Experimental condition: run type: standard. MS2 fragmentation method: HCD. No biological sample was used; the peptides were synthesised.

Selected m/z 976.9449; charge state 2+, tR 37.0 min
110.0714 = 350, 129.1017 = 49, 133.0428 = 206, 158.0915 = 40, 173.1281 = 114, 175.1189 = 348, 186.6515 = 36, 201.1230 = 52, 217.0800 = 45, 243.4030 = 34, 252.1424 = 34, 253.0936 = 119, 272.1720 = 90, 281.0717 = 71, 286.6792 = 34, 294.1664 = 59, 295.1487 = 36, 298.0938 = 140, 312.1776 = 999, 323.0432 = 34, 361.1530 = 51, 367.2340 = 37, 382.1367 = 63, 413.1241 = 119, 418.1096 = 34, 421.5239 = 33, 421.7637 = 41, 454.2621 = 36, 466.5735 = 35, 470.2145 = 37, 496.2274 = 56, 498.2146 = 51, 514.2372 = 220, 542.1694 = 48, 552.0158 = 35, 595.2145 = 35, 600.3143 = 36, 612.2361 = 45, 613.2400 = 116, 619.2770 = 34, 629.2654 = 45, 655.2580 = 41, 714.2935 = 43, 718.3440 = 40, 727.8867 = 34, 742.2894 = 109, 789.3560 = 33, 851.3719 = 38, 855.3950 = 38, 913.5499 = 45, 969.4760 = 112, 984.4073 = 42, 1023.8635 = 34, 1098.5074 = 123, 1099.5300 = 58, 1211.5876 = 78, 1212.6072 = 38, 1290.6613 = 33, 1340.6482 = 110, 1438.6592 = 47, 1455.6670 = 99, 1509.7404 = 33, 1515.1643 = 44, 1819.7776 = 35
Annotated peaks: 175.12 [y(1)], 312.18 [y(2)], 514.24 [y(4)], 629.27 [y(5)], 969.48 [y(8)], 1098.51 [y(9)], 1211.59 [y(10)], 1340.65 [y(11)], 1455.67 [y(12)], 201.12 [b(2)], 361.15 [b(3)], 498.21 [b(4)], 613.24 [b(5)], 742.29 [b(6)], 984.41 [b(8)], 158.09 [y(1)-NH3], 294.17 [y(2)-H2O], 295.15 [y(2)-NH3], 496.23 [y(4)-H2O], 612.24 [y(5)-NH3], 1438.66 [y(12)-NH3], 173.13 [a(2)], 470.21 [a(4)], 253.09 [internal-HD], 382.14 [internal-HDE], 413.12 [internal-C(+57.02)HD], 542.17 [internal-C(+57.02)HDE], 110.07 [immonium H], 133.04 [immonium C(cam)]
Peptide call: SLC(+57.02)HDEIENLLDSDHR
Confidence: confident, 99%
Molecular formula: C79H125N25O31S | Theoretical neutral mass: 1951.8694 Da | Mass error: +3.0 ppm | Intensity explained: 72%